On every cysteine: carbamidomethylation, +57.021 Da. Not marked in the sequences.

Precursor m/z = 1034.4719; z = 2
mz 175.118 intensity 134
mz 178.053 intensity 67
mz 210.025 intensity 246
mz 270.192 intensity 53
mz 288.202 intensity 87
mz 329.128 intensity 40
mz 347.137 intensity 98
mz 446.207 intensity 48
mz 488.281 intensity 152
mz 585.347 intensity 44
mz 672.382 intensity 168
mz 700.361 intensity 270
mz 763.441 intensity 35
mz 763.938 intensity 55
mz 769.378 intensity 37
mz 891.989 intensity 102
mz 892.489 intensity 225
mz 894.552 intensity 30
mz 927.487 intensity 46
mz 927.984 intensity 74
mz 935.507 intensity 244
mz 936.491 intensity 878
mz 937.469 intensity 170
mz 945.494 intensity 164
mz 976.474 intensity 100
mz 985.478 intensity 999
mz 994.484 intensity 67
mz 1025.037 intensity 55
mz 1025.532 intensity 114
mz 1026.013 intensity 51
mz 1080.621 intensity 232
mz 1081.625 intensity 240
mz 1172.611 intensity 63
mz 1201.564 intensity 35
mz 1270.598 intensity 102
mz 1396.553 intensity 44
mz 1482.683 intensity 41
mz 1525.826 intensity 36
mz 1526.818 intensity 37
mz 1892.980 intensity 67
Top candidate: RLPAFSPPS(ph)PAS(ph)PDAELR
Reliability: 99%
Molecular formula: C85H136N24O32P2
Error: +3.1 ppm
Bond coverage: 8 of 17
Precursor neutral mass: 2066.929 Da
Order taken from the database: R1-L2, P3-F5, P7-A11, P13-D14, A15-E16
Fragment annotation:
mz 175.118 intensity 134 (y1)
mz 178.053 intensity 67 (?)
mz 210.025 intensity 246 (?)
mz 270.192 intensity 53 (b2)
mz 288.202 intensity 87 (y2)
mz 329.128 intensity 40 (?)
mz 347.137 intensity 98 (?)
mz 446.207 intensity 48 (?)
mz 488.281 intensity 152 (y4)
mz 585.347 intensity 44 (b5)
mz 672.382 intensity 168 (b6)
mz 700.361 intensity 270 (y6)
mz 763.441 intensity 35 (?)
mz 763.938 intensity 55 (?)
mz 769.378 intensity 37 (y7-H3PO4)
mz 891.989 intensity 102 (?)
mz 892.489 intensity 225 (?)
mz 894.552 intensity 30 (?)
mz 927.487 intensity 46 (?)
mz 927.984 intensity 74 (?)
mz 935.507 intensity 244 (b9-H3PO4)
mz 936.491 intensity 878 (?)
mz 937.469 intensity 170 (y9-H3PO4)
mz 945.494 intensity 164 (?)
mz 976.474 intensity 100 (?)
mz 985.478 intensity 999 (prec-H3PO4²⁺)
mz 994.484 intensity 67 (?)
mz 1025.037 intensity 55 (?)
mz 1025.532 intensity 114 (?)
mz 1026.013 intensity 51 (?)
mz 1080.621 intensity 232 (?)
mz 1081.625 intensity 240 (?)
mz 1172.611 intensity 63 (?)
mz 1201.564 intensity 35 (b11)
mz 1270.598 intensity 102 (b12-H3PO4)
mz 1396.553 intensity 44 (y12)
mz 1482.683 intensity 41 (b14-H3PO4)
mz 1525.826 intensity 36 (?)
mz 1526.818 intensity 37 (?)
mz 1892.980 intensity 67 (?)

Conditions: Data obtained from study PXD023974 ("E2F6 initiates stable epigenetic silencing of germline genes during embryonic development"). Organism(s): Mus musculus. Experimental condition: strain: E14TG2a embryonic stem cells; material: nuclear extract; genotype: 3xHA-E2F6 expressing; treatment: anti-HA immunoprecipitation. These spectra were measured on Q Exactive Plus.